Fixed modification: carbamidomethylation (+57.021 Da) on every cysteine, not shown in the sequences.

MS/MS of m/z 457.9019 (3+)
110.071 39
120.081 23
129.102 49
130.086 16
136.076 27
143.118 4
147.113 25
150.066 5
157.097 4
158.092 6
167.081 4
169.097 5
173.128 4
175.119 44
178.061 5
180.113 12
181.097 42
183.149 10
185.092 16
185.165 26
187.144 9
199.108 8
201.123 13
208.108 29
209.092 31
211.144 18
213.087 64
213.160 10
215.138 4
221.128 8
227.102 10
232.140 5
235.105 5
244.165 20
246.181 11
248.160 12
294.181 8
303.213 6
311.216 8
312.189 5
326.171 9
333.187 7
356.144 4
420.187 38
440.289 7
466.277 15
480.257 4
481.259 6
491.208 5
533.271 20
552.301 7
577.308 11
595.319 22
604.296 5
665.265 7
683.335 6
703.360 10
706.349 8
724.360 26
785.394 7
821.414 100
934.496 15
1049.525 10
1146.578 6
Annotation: y1 +R = 175.119 | y2 +K = 303.213 | y3 +Y = 466.277 | y4 +E = 595.319 | y5 +E = 724.360 | y6 +P = 821.414 | y7 +L = 934.496 | y8 +D = 1049.525 | y9 +P = 1146.578 | y1-NH3 = 158.092 | y4-H2O = 577.308 | y5-H2O = 706.349 | b2-H2O = 208.108 | b2-NH3 = 209.092 | b4-H2O = 420.187 | b5-H2O = 533.271 | internal-LP-CO = 183.149 | internal-PD-CO = 185.092 | internal-PE-CO = 199.108 | internal-LP = 211.144 | internal-PD = 213.087 | internal-PE = 227.102 | internal-PDL = 326.171 | internal-PEE = 356.144 | imm Y = 136.076
Hits:
1. QPPDLPEEYKR 99%
Mods: none
Formula: C61H94N16O20
Share of listed intensity explained: 55%
Backbone bonds with an ion: 9 of 10
Measured neutral mass: 1370.684 Da

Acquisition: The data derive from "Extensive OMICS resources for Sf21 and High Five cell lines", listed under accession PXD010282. The study's record names Spodoptera frugiperda and Trichoplusia ni. Sample conditions: strain: Sf21; material: cells; extract: tryptic peptides, high pH reversed-phase prefractionated; method: MaxQuant Andromeda peak list, HCD FTMS. For digestion, trypsin was used. These are deconvoluted peaks, so an ion of higher charge, the precursor included, can appear at its 1+ m/z.